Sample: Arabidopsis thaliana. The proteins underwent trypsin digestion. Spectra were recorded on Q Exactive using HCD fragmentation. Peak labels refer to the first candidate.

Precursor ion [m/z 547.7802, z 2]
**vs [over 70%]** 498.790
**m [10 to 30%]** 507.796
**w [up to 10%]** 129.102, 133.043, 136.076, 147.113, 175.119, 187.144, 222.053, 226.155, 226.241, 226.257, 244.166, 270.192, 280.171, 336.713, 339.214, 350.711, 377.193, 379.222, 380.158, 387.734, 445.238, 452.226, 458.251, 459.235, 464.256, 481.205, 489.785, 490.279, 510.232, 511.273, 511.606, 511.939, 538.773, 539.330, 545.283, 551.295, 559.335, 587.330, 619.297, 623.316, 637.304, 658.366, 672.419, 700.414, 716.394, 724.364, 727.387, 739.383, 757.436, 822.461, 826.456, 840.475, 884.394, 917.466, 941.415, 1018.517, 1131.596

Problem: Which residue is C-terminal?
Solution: That is arginine (R).

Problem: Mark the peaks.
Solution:
* 175.119 = y1 +R
* 458.251 = y3 +PW
* 545.283 = y4 +S
* 658.366 = y5 +L
* 270.192 = b2 +RL
* 637.304 = b5 +S[Phospho]LS
* 727.387 = y6-H3PO4
* 840.475 = y7-H3PO4
* 339.214 = b3-H3PO4
* 539.330 = b5-H3PO4
* 619.297 = b5-H2O
* 822.461 = b7-H3PO4
* 498.790 = prec-H3PO4(2+)
* 538.773 = prec-H2O(2+)
* 481.205 = int. LS[Phospho]LS

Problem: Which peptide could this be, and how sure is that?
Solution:
- RLS[Phospho]LSPWR (confidence 99%)

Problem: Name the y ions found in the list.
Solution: y1, y3, y4 and y5.

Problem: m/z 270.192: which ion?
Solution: For m/z 270.192, the assignment is b2: the first 2 residues (RL), charge 1+.

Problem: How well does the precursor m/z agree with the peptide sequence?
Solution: The mass error is +2.3 ppm, as the calculated m/z is 547.7790.